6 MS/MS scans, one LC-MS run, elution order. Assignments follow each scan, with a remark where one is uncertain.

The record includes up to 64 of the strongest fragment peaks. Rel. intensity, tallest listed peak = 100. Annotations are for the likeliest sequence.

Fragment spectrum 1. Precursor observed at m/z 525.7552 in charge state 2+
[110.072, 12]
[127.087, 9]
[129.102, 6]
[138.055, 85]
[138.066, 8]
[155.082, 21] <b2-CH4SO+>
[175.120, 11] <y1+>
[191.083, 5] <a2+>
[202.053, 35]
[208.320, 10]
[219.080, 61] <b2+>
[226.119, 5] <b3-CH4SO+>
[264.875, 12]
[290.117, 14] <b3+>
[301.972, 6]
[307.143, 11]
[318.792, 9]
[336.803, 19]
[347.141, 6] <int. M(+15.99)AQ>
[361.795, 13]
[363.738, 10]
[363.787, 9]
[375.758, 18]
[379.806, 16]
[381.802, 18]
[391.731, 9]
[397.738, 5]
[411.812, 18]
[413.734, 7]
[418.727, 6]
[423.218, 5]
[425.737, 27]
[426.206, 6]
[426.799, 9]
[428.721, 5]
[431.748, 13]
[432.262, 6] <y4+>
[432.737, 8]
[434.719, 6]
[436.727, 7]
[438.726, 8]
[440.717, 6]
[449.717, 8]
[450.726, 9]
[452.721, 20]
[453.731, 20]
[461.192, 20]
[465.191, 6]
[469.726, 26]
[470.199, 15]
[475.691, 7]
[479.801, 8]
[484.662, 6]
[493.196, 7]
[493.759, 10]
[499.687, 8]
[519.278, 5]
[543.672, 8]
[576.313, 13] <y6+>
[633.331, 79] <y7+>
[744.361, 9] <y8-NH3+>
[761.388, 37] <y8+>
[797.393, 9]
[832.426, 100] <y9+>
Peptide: AM(+15.99)AQGGSGTVR
ID confidence: probable, 90%
Runners-up: n/a
Error: +3.3 ppm | Intensity explained: 36% | Protein match: Uncharacterized protein (BJF96_g1840, A0A2J8DXG3) | Residues the ladder does not order: A1-M2, G6-S7, G8-V10

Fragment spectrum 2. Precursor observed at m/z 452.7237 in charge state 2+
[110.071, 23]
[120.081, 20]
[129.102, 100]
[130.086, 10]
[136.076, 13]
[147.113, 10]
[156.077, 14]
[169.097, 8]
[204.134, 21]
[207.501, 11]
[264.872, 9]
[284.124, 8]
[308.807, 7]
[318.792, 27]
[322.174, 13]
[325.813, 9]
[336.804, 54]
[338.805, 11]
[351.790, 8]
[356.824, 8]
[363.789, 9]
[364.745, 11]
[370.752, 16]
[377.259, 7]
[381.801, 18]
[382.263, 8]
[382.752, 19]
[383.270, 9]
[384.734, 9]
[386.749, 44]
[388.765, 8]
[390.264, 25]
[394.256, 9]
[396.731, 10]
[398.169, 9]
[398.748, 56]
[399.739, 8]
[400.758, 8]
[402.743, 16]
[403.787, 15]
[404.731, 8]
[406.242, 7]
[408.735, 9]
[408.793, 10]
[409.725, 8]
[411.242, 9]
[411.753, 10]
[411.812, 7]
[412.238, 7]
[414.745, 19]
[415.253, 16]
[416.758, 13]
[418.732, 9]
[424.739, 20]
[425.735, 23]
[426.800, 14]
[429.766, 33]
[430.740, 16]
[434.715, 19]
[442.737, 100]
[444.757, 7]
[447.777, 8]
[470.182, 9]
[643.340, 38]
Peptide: unknown

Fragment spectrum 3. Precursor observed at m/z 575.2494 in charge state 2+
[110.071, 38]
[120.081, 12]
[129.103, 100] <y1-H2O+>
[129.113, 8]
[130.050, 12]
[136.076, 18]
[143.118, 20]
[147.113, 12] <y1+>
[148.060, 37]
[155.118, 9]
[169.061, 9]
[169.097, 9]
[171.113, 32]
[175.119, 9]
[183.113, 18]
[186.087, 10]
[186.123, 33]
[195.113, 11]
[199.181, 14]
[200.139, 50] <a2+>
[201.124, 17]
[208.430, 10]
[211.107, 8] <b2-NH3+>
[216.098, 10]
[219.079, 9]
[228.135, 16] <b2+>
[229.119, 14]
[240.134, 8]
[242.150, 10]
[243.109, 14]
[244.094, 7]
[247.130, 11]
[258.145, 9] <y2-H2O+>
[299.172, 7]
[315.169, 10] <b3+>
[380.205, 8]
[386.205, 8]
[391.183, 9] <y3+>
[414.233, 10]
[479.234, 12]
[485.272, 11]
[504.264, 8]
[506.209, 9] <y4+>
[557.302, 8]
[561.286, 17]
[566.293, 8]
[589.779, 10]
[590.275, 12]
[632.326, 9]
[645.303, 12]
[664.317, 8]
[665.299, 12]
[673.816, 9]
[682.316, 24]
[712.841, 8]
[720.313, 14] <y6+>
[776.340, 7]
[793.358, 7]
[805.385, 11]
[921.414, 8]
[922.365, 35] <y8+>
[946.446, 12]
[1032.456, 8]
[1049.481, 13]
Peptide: NLSDDVDDEK
ID confidence: probable, 90%
Runners-up: n/a
Error: +0.8 ppm | Intensity explained: 29% | Residues the ladder does not order: N1-L2, D5-V6, D8-E9

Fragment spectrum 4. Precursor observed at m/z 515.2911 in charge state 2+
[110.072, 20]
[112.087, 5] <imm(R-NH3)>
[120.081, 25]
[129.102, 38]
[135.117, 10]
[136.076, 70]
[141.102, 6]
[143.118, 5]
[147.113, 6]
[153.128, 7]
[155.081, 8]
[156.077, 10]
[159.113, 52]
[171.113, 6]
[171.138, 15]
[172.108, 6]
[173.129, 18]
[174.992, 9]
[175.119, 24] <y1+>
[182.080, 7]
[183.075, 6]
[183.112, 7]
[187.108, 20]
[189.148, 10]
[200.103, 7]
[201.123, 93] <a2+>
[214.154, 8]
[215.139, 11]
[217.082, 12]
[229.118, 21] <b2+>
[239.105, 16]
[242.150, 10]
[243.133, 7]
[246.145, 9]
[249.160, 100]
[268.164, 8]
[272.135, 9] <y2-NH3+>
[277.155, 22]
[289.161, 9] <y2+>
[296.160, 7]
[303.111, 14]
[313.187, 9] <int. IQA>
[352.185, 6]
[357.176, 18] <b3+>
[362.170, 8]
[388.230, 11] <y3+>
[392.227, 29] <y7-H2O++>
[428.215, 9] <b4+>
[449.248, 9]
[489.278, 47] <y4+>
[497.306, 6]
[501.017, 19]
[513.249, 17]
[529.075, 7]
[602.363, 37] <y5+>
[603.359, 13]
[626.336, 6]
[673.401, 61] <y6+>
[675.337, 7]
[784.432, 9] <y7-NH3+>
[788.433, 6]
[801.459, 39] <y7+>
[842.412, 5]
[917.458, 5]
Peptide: DIQAITVNR
ID confidence: confident, 99%
Runners-up: n/a
Error: +6.0 ppm | Intensity explained: 38% | Residues the ladder does not order: D1-I2

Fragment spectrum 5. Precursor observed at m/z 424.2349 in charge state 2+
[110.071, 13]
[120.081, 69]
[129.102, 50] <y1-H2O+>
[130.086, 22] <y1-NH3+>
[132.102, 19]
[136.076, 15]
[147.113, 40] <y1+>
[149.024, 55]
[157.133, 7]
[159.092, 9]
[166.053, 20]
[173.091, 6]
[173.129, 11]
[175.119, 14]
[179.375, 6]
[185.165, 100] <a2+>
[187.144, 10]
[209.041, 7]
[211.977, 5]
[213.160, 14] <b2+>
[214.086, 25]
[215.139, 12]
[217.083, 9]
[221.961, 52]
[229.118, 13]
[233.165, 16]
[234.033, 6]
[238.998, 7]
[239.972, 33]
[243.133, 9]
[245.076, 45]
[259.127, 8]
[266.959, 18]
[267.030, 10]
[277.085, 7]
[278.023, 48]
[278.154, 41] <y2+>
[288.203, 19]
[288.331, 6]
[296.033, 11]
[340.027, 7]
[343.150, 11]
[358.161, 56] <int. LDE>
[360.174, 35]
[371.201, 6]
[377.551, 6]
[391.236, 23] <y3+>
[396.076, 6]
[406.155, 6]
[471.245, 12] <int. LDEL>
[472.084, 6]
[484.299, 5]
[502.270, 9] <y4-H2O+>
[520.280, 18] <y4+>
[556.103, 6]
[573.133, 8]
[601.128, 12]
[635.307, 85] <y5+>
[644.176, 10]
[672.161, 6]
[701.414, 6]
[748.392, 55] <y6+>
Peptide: VLDELMK
ID confidence: probable, 95%
Runners-up: n/a
Error: +3.7 ppm | Intensity explained: 41% | Residues the ladder does not order: none

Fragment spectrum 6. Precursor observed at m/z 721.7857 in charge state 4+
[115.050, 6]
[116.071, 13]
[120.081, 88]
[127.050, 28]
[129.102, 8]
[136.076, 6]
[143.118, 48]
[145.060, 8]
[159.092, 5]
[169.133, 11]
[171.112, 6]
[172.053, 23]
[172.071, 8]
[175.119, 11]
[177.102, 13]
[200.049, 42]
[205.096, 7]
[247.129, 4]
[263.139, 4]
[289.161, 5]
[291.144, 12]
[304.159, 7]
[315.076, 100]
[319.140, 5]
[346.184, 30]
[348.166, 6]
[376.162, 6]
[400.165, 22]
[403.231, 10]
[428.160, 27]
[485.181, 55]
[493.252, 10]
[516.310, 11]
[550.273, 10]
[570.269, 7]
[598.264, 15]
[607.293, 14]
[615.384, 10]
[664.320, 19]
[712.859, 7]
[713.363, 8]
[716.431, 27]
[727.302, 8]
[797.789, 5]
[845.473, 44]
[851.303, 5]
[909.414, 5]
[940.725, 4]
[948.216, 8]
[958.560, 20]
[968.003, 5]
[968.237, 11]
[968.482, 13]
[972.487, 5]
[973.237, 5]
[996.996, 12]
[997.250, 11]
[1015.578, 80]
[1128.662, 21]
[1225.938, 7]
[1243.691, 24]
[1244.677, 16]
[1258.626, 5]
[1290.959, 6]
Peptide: no peptide assigned

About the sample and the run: Digested with trypsin. The instrument was Q Exactive, and the fragmentation method was HCD.